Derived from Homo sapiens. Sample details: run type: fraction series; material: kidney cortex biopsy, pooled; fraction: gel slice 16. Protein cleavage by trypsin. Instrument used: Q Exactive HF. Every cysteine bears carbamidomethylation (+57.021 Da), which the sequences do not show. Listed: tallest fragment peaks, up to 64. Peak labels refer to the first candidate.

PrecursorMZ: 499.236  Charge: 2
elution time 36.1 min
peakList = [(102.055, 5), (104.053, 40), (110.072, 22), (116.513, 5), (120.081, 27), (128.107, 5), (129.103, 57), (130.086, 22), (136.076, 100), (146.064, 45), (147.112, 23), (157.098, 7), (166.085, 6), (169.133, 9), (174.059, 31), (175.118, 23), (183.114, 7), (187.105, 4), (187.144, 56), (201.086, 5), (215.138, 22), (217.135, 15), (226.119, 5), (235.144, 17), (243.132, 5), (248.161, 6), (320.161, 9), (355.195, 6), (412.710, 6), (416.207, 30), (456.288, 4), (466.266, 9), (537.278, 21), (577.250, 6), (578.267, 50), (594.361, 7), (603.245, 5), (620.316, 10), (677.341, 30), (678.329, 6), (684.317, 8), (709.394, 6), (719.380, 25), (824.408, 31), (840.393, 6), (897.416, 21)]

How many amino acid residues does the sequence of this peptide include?
The peptide has 8 residues.

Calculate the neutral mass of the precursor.
996.457 Da, i.e. (m/z − 1.00728) × 2.

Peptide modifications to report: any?
Yes, it carries acetylation on the N-terminus.

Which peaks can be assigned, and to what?
147.112 is y1 +K, 248.161 is y2 +T, 466.266 is y4 +AF, 594.361 is y5 +K, 709.394 is y6 +D, 355.195 is y6++, 824.408 is y7 +D, 412.710 is y7++, 174.059 is b1 +[Acetyl]-M, 603.245 is b5, 129.103 is y1-H2O, 130.086 is y1-NH3, 146.064 is a1, 320.161 is internal-AFT, 104.053 is imm M, 120.081 is imm F

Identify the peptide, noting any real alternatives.
  [Acetyl]-MDDKAFTK: very strong, 99%